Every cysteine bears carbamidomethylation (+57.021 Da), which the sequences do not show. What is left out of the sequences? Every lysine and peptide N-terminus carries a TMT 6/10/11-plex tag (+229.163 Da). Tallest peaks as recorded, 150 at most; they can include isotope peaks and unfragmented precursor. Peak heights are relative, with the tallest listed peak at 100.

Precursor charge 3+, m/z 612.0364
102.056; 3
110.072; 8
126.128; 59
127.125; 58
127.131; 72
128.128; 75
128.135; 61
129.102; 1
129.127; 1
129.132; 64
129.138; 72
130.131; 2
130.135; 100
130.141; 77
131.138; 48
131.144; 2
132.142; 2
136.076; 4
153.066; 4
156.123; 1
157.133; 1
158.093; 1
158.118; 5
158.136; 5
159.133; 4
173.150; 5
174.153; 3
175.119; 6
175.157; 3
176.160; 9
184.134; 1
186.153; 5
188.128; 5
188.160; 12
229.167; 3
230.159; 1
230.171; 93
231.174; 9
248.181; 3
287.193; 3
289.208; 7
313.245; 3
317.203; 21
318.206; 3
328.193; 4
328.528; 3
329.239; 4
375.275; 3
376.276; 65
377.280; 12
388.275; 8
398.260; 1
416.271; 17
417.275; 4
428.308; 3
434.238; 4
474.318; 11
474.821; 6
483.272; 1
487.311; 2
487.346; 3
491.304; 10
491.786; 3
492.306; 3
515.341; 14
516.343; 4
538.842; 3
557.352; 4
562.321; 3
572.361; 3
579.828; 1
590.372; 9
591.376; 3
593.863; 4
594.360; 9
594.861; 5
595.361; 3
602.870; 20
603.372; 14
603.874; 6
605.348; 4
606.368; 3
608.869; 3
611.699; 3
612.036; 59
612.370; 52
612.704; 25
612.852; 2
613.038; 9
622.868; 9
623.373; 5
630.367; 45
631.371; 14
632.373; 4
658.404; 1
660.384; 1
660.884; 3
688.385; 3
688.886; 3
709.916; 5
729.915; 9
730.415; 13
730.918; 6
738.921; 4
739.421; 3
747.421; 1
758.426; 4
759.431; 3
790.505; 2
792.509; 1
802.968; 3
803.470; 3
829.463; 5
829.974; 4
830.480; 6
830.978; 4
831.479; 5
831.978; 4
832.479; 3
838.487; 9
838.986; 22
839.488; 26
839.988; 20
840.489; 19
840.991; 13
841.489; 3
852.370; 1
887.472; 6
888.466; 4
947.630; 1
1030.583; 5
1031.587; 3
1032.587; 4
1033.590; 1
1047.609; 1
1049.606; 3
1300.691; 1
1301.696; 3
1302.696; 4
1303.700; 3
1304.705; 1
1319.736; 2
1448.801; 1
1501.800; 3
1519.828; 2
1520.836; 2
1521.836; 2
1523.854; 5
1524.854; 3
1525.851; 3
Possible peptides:
* SVVDQEKVDK	high
Modifications: only the fixed ones
Elemental formula: C72[13C]12H143N16[15N]3O25
Precursor mass error: +3.1 ppm
Intensity explained: 78%
Bond coverage: 9 of 9
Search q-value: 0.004
Source protein: Beta-enolase (Eno3, P21550)
Organism: Mus musculus
Observed mass: 1833.087 Da
Peptide ends: one end was not made by the enzyme
Order taken from the database: none
Peak annotations: 102.056 imm E | 126.128 reporter ion | 127.125 reporter ion | 127.131 reporter ion | 128.128 reporter ion | 128.135 reporter ion | 129.127 reporter ion | 129.132 reporter ion | 129.138 reporter ion | 130.131 reporter ion | 130.135 reporter ion | 130.141 reporter ion | 131.138 reporter ion | 131.144 reporter ion | 132.142 reporter ion iso1 | 230.171 cleaved tag | 231.174 cleaved tag iso1 | 289.208 a1 | 317.203 b1 | 318.206 b1 iso1 | 376.276 y1 | 377.280 y1 iso1 | 388.275 a2 | 398.260 b2-H2O | 416.271 b2 | 417.275 b2 iso1 | 474.318 y4++ | 474.821 y4++ iso1 | 487.311 internal EK | 487.346 a3 | 491.304 y2 | 492.306 y2 iso1 | 515.341 b3 | 516.343 b3 iso1 | 538.842 y5++ | 572.361 y3-H2O | 590.372 y3 | 591.376 y3 iso1 | 593.863 y6-H2O++ | 594.360 y6-NH3++ | 594.861 y6-NH3++ iso1 | 595.361 y6-NH3++ iso2 | 602.870 y6++ | 603.372 y6++ iso1 | 603.874 y6++ iso2 | 612.036 precursor+++ | 612.370 precursor+++ iso1 | 612.704 precursor+++ iso2 | 613.038 precursor+++ iso3 | 622.868 b7++ | 623.373 b7++ iso1 | 630.367 b4 | 631.371 b4 iso1 | 632.373 b4 iso2 | 660.384 y7++ | 709.916 y8++ | 729.915 b9++ | 730.415 b9++ iso1 | 730.918 b9++ iso2 | 758.426 b5 | 759.431 b5 iso1 | 887.472 b6 | 947.630 y4

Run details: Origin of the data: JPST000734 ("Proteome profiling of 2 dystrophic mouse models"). Sample source (organism): Mus musculus. Conditions of this sample: strain: C57BL/6 background; material: tibialis anterior muscle; health: mixed: healthy and Duchenne muscular dystrophy models; time: 80 weeks of age; multiplexed genotypes: wild type, mdx, mdx52 (3 mice each); fraction: IEF fraction 58. The digest was prepared with trypsin. Spectra from Q Exactive, fragmentation method HCD.